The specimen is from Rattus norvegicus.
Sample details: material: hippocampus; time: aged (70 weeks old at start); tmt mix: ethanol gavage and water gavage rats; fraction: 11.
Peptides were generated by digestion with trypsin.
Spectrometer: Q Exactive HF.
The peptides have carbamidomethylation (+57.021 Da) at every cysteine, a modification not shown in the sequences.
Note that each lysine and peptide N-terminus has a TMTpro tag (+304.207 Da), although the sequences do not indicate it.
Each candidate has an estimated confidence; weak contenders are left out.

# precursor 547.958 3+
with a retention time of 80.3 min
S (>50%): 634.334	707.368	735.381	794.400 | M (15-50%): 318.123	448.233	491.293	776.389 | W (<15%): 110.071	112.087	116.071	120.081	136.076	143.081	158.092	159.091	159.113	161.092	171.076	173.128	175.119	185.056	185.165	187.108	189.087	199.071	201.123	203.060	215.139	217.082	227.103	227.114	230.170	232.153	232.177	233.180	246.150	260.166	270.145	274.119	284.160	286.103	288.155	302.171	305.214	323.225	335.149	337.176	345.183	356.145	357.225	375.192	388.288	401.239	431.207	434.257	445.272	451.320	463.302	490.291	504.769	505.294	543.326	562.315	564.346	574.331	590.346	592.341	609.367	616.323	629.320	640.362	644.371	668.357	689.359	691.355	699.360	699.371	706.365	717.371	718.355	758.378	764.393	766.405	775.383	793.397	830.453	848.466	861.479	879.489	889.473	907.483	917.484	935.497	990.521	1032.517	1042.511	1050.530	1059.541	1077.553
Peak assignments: 175.119 (y1); 335.149 (y2); 448.233 (y3); 634.334 (y5); 735.381 (y6); 848.466 (y7); 935.497 (y8); 1050.530 (y9); 491.293 (b1); 592.341 (b2); 707.368 (b3); 794.400 (b4); 907.483 (b5); 158.092 (y1-NH3); 318.123 (y2-NH3); 431.207 (y3-NH3); 616.323 (y5-H2O); 717.371 (y6-H2O); 718.355 (y6-NH3); 830.453 (y7-H2O); 917.484 (y8-H2O); 1032.517 (y9-H2O); 574.331 (b2-H2O); 689.359 (b3-H2O); 776.389 (b4-H2O); 889.473 (b5-H2O); 990.521 (b6-H2O); 1077.553 (b7-H2O); 463.302 (a1); 564.346 (a2); 766.405 (a4); 879.489 (a5); 159.113 (int(SV-CO)); 161.092 (int(TS-CO)); 171.076 (int(TS-H2O)); 173.128 (int(SI-CO)); 187.108 (int(SV)); 189.087 (int(TS)); 199.071 (int(TD-H2O)); 201.123 (int(SI)); 215.139 (int(IT)); 217.082 (int(TD)); 270.145 (int(TSV-H2O)); 274.119 (int(IC)); 284.160 (int(SIT-H2O)); 288.155 (int(TSV)); 302.171 (int(SIT)); 401.239 (int(ITSV)); 112.087 (immonium R-NH3); 159.091 (immonium W); 305.214 (cleaved tag)
Potential peptides: {"WTDSITSVICR": "99%"}
PTMs: only the fixed ones | Chemical formula: C65[13C]7H117N17[15N]2O22S | Monoisotopic mass: 1640.8517 Da | Bonds covered: 9 of 10 | Source protein: Sushi domain containing 2 (Susd2, A0A0G2K0Q8) | Taxon: Rattus norvegicus | Observed mass: 1640.852 Da